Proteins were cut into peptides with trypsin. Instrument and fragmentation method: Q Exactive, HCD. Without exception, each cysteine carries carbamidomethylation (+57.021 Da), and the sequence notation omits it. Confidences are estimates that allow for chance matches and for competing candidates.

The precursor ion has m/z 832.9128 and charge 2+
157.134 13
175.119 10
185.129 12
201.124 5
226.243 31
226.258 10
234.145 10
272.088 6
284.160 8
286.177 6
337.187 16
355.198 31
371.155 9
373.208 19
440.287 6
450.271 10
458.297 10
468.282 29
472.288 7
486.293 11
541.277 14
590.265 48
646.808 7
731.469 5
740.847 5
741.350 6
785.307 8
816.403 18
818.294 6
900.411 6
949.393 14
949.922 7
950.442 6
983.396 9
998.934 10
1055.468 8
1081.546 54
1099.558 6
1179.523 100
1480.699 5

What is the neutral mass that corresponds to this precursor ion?
The value is 1663.811 Da, the product of (m/z − 1.00728) and 2.

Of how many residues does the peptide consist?
15 residues.

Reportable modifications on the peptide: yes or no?
Yep: phosphorylation on S8.

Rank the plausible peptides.
1) AITSLPVS(ph)PCSSPLR | 99%

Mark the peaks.
a_2: 157.134
y_1: 175.119
b_2: 185.129
internal SL: 201.124
b_3: 286.177
b_4-H2O: 355.198
b_4: 373.208
a_5: 458.297
b_5-H2O: 468.282
y_4: 472.288
b_5: 486.293
y_10-H3PO4^2: 541.277
y_10^2: 590.265
y_11^2: 646.808
y_13^2: 740.847
y_13^2 iso1: 741.350
y_7: 816.403
y_8: 983.396
y_10-H3PO4: 1081.546
y_10: 1179.523
y_13: 1480.699

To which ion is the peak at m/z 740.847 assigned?
At m/z 740.847: y_13^2, corresponding to the last 13 residues (TSLPVSPCSSPLR), charge 2+.

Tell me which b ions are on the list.
b2, b3, b4 and b5.

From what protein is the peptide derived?
Mitogen-activated protein kinase kinase kinase 3 (MAPKKK3, F4HRJ4), residues 531 to 545; it is shared, with other genes numbering 3.